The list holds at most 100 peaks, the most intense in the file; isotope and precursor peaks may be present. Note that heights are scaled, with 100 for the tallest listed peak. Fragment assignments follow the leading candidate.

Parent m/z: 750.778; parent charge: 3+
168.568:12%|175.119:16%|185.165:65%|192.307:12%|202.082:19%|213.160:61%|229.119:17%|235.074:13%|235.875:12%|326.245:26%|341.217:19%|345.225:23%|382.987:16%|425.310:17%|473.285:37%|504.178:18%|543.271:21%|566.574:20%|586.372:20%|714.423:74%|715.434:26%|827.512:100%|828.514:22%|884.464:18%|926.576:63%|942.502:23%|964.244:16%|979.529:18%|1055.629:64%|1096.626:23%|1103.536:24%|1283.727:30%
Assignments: y1 at 175.119, y3 at 345.225, y4 at 473.285, y5 at 586.372, y6 at 714.423, y7 at 827.512, y8 at 926.576, y9 at 1055.629, y11 at 1283.727, b2 at 213.160, b3 at 326.245, b4 at 425.310, b10 at 1096.626, a2 at 185.165, internal-DL at 229.119, internal-VLQ at 341.217, y7 isotope at 828.514
Possible peptides:
1. VIIVSQDLVEVEVLQLQAVR - 99%
Mods: none; Matched intensity: 72%; Bonds covered: 13 of 19; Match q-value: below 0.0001; Source protein: Nuclear pore membrane glycoprotein 210 (Nup210, Q9QY81); Organism: Mus musculus; Stretches of unproven order: V1-I2, S5-V9, A18-V19

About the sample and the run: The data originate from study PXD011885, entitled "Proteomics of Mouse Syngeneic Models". Organism(s): Mus musculus. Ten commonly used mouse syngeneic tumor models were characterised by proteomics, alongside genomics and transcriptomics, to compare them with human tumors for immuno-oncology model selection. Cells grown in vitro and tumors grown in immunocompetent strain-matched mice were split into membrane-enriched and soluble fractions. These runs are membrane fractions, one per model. The digest was prepared with trypsin. The instrument in this experiment was Q Exactive; ions were fragmented by HCD.